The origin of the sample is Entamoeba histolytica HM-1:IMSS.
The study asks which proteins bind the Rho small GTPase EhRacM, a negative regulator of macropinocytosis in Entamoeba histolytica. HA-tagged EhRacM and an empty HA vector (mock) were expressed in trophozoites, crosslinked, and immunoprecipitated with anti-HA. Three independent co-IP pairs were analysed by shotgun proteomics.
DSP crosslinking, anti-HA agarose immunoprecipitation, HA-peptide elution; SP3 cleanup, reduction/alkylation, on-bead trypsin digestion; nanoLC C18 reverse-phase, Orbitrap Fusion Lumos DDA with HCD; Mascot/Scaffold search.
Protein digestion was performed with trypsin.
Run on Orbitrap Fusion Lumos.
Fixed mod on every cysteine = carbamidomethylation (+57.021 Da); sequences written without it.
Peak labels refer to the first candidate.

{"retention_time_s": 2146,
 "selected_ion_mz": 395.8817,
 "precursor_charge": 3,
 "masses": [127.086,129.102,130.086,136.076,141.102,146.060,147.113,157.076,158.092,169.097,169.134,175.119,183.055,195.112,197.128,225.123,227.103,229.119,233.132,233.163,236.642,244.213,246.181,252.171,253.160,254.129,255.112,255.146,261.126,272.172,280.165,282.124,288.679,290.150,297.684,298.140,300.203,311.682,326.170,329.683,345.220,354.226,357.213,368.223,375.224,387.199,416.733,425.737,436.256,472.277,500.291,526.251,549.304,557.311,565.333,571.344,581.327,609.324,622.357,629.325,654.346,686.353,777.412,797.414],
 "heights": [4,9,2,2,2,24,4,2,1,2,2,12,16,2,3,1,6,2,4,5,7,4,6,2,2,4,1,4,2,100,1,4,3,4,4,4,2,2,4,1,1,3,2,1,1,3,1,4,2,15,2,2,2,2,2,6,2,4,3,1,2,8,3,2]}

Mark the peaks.
  175.119 y1+ +R
  272.172 y2+ +P
  387.199 y3+ +D
  629.325 y5+ +EI
  797.414 y7+ +PA
  261.126 b2+ +M[Oxidation]L
  195.112 b3++ +K
  557.311 b5+ +PA
  686.353 b6+ +E
  158.092 y1-NH3+
  255.146 y2-NH3+
  197.128 b2-CH4SO+
  622.357 b6-CH4SO+
  233.132 a2+
  141.102 PA-CO internal
  169.097 PA internal
  229.119 ID internal
  298.140 PAE internal
  326.170 IDP internal
  526.251 PAEID internal

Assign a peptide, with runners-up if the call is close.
{"M[Oxidation]LKPAEIDPR": "firm, 99%"}

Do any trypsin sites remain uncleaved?
No, none.

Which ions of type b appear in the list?
b2, b3, b5 and b6.